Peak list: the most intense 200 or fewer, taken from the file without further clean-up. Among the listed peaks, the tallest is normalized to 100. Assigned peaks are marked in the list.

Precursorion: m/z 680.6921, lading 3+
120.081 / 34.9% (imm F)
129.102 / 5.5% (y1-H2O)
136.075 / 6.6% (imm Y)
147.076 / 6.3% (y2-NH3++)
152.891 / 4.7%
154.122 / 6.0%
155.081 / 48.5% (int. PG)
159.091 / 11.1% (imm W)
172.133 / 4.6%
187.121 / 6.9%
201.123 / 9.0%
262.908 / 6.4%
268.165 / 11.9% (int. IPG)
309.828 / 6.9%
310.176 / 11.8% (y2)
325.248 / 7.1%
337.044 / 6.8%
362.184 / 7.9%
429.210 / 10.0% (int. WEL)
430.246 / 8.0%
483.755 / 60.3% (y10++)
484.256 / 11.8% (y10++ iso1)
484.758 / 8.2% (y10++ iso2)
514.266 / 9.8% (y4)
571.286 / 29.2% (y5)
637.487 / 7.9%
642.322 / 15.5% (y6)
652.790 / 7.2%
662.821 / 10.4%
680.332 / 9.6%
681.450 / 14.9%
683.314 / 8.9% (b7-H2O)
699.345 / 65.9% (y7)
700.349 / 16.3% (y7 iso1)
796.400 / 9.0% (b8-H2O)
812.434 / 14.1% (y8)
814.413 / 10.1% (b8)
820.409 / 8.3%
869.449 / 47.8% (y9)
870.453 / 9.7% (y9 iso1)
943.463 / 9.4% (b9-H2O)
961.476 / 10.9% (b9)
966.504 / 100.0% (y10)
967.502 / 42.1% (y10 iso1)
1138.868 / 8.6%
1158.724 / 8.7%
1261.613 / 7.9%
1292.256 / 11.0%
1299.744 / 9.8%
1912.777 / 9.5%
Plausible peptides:
1. GATGVWELFIPGIGAGGFYK (firm)
Modified residues: none | Chemical formula: C99H142N22O25 | Calculated monoisotopic mass: 2039.0516 Da | Share of listed intensity explained: 77% | Bonds covered: 10 of 19 | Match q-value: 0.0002 | Measured neutral mass: 2039.054 Da

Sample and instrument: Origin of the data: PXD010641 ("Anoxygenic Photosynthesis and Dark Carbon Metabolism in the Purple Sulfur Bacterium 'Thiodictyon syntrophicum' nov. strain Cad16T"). The origin of the sample is Candidatus Thiodictyon syntrophicum str. Cad16. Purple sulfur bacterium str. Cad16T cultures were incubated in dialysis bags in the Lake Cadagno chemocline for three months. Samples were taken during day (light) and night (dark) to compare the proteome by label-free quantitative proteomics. Sample details: strain: Cad16T; genome: GCA_002813775.1; material: cells from in situ dialysis bag culture; medium: autotrophic Pfennig's medium II; setting: Lake Cadagno chemocline, in situ. The protease used was trypsin. The instrument was Q Exactive, and the fragmentation method was HCD.